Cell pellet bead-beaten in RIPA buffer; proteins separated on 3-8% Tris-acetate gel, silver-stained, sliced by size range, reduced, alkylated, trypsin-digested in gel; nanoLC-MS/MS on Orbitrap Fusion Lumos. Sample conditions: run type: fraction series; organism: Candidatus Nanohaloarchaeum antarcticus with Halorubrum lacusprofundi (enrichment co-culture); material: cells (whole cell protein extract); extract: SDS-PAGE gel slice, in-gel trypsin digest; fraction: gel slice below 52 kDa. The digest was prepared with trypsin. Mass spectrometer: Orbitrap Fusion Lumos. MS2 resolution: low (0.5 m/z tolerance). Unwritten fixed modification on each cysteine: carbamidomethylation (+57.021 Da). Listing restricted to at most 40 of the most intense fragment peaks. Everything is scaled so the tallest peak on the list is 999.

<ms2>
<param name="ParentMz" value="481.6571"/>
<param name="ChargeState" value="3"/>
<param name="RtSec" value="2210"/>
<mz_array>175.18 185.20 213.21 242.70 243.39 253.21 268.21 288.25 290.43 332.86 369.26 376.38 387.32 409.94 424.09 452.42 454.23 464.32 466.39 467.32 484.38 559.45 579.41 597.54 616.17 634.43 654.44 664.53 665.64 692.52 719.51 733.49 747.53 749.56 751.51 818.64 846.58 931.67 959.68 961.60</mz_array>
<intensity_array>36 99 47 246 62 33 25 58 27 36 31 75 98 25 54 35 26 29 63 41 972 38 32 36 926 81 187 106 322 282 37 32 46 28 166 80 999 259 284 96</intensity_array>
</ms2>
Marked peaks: {"175.18": "y1", "288.25": "y2", "387.32": "y3", "484.38": "y4", "242.70": "y4^2+", "597.54": "y5", "654.44": "y6", "751.51": "y7", "376.38": "y7^2+", "961.60": "y9", "616.17": "y11^2+", "665.64": "y12^2+", "213.21": "b2", "692.52": "b6", "846.58": "b8", "959.68": "b9", "369.26": "y3-H2O", "466.39": "y4-H2O", "464.32": "b4-H2O", "185.20": "a2", "664.53": "a6", "931.67": "a9"}
Peptide: LVVR[Methyl]PLPGLPVIR
Est. probability: 0.80